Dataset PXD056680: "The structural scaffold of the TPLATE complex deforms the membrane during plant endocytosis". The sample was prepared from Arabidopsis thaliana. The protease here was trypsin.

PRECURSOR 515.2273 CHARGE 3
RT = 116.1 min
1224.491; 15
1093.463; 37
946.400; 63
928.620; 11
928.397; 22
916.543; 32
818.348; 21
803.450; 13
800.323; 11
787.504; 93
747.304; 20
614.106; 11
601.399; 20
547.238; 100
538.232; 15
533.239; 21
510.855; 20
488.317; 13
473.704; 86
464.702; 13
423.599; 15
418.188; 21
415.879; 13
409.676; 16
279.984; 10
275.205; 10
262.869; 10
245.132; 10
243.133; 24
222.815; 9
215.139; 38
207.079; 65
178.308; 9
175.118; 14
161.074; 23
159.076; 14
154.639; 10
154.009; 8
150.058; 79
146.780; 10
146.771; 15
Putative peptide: EHHDDLAQFMLGM
Confidence: very strong
Modifications: none; Elemental formula: C66H98N18O21S2; Share of listed intensity explained: 52%; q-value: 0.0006; Precursor neutral mass: 1542.660 Da; Peptide ends: one end was not made by the enzyme
What each peak is:
150.058 y1
207.079 y2
245.132 int ML
409.676 b7^2
464.702 b8-H2O^2
473.704 b8^2
538.232 b9-H2O^2
547.238 b9^2
747.304 b6
818.348 b7
928.397 b8-H2O
946.400 b8
1093.463 b9